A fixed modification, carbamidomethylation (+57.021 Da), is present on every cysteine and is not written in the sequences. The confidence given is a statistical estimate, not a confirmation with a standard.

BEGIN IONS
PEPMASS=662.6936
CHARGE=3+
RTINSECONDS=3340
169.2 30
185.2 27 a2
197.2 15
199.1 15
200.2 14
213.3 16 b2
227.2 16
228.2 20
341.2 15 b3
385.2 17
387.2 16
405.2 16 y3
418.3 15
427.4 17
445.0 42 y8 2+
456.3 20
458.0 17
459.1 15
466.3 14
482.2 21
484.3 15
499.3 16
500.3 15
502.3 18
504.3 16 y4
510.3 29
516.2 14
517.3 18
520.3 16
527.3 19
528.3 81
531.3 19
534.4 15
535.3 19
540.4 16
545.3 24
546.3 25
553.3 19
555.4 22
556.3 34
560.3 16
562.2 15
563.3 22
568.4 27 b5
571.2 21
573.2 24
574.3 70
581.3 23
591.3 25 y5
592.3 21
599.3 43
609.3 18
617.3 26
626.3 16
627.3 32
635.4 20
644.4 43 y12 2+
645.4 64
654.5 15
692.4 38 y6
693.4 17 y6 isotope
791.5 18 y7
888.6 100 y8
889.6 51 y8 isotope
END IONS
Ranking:
* LVQNIMTANLPVTSVEEK (99%)
Formula: C86H148N22O29S | Theoretical neutral mass: 1985.0503 Da | Explained intensity: 28% | Backbone bonds with an ion: 10 of 17 | Organism: Trypanosoma brucei | Observed mass: 1985.059 Da | Order taken from the database: L1-V2, N4-I5, T7-L10, E16-K18

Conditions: Species of origin: Trypanosoma brucei. Conditions of this sample: strain: procyclic form 29-13; material: mitochondrial extract; extract: streptavidin pulldown of biotinylated proteins; genotype: RESC6-TurboID, RESC14 RNAi. The proteins had been digested by trypsin. Spectra were recorded on Orbitrap Fusion Lumos using HCD fragmentation. Fragments were measured at unit resolution, so match them within 0.5 m/z.